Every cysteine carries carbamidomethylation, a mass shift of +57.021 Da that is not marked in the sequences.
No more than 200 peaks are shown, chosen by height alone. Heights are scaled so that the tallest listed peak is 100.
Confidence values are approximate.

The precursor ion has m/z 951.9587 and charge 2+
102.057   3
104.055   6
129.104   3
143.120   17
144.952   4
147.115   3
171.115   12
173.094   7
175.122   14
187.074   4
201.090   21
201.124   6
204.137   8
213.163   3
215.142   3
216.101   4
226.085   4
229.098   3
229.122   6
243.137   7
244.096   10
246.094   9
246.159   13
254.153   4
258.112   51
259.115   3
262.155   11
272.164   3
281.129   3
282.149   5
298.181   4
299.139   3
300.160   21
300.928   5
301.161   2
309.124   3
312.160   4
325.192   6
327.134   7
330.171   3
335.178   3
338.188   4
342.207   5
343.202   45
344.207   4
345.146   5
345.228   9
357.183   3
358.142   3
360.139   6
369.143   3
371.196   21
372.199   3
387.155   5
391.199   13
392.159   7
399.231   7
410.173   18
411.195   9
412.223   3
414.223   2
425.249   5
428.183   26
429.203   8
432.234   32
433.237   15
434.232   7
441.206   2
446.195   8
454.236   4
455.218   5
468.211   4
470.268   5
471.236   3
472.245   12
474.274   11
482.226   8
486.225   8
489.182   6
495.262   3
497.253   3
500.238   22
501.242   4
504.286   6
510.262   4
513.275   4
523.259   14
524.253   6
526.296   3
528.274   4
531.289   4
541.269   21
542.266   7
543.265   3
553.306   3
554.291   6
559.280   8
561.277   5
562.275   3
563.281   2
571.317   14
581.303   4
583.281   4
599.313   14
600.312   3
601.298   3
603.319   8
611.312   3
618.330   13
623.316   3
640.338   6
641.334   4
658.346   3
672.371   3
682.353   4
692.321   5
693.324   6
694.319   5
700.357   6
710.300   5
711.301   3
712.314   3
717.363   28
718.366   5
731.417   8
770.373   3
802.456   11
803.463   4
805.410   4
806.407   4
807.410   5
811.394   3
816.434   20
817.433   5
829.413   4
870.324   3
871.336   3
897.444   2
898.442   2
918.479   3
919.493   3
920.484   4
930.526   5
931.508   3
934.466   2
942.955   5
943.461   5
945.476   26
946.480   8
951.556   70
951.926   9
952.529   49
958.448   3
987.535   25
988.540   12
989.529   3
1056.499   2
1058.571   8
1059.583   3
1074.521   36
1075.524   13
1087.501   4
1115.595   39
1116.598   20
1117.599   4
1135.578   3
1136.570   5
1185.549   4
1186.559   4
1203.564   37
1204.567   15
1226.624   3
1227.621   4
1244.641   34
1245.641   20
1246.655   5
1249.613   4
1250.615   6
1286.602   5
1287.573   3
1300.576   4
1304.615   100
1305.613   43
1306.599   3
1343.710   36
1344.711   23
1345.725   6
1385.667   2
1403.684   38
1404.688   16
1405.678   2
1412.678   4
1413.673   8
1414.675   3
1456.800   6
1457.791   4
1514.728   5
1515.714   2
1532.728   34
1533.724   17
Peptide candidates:
1. AEGIEVTEEEVNEEVAR (strong, 90%)
Modifications: none
Precursor error: +9.1 ppm
Matched intensity: 47%
Bonds covered: 15 of 16
Protein's organism: Brochothrix thermosphacta
Residues whose order the peaks leave open: A1-E2
Peak assignments:
| m/z | ion |
|---|---|
| 175.122 | y1+ |
| 246.159 | y2+ |
| 345.228 | y3+ |
| 474.274 | y4+ |
| 603.319 | y5+ |
| 717.363 | y6+ |
| 816.434 | y7+ |
| 945.476 | y8+ |
| 1074.521 | y9+ |
| 1203.564 | y10+ |
| 1304.615 | y11+ |
| 1403.684 | y12+ |
| 1532.728 | y13+ |
| 201.090 | b2+ |
| 258.112 | b3+ |
| 371.196 | b4+ |
| 500.238 | b5+ |
| 599.313 | b6+ |
| 700.357 | b7+ |
| 829.413 | b8+ |
| 958.448 | b9+ |
| 1087.501 | b10+ |
| 1185.549 | y10-H2O+ |
| 1286.602 | y11-H2O+ |
| 1385.667 | y12-H2O+ |
| 1514.728 | y13-H2O+ |
| 482.226 | b5-H2O+ |
| 581.303 | b6-H2O+ |
| 682.353 | b7-H2O+ |
| 811.394 | b8-H2O+ |
| 173.094 | a2+ |
| 343.202 | a4+ |
| 472.245 | a5+ |
| 571.317 | a6+ |
| 942.955 | prec-H2O++ |
| 143.120 | int. GI-CO |
| 171.115 | int. GI |
| 187.074 | int. EG |
| 201.124 | int. VT |
| 215.142 | int. IE-CO |
| 229.122 | int. EV |
| 243.137 | int. IE |
| 282.149 | int. EGI-H2O |
| 300.160 | int. EGI |
| 312.160 | int. EVT-H2O |
| 330.171 | int. EVT |
| 342.207 | int. IEV |
| 399.231 | int. GIEV |
| 429.203 | int. EGIE |
| 102.057 | Imm-E |
| 259.115 | b3+ M+1 |
| 301.161 | int. EGI M+1 |
| 344.207 | a4+ M+1 |
| 372.199 | b4+ M+1 |
| 501.242 | b5+ M+1 |
| 600.312 | b6+ M+1 |
| 718.366 | y6+ M+1 |
| 817.433 | y7+ M+1 |
| 943.461 | prec-H2O++ M+1 |
| 946.480 | y8+ M+1 |
| 1075.524 | y9+ M+1 |
| 1186.559 | y10-H2O+ M+1 |
| 1204.567 | y10+ M+1 |
| 1305.613 | y11+ M+1 |
| 1404.688 | y12+ M+1 |
| 1533.724 | y13+ M+1 |
Apparently also in the isolation window: ENTTIVEGAGQALNIESR (2+), giving b2+ 244.096, y2+ 262.155, b3+ 345.146, y3+ 391.199, b4+ 446.195, y4+ 504.286, b5+ 559.280, y5+ 618.330, b6+ 658.346, y6+ 731.417, y7+ 802.456, y9+ 987.535, y10+ 1058.571, y11+ 1115.595, y12+ 1244.641, y13+ 1343.710, y14+ 1456.800

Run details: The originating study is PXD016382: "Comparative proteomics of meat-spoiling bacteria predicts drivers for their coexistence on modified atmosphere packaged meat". Conditions of this sample: material: bacterial cells; medium: meat simulation medium; time: exponential growth phase. Protease: trypsin. MS2 spectra: HCD, acquired on Q Exactive HF-X.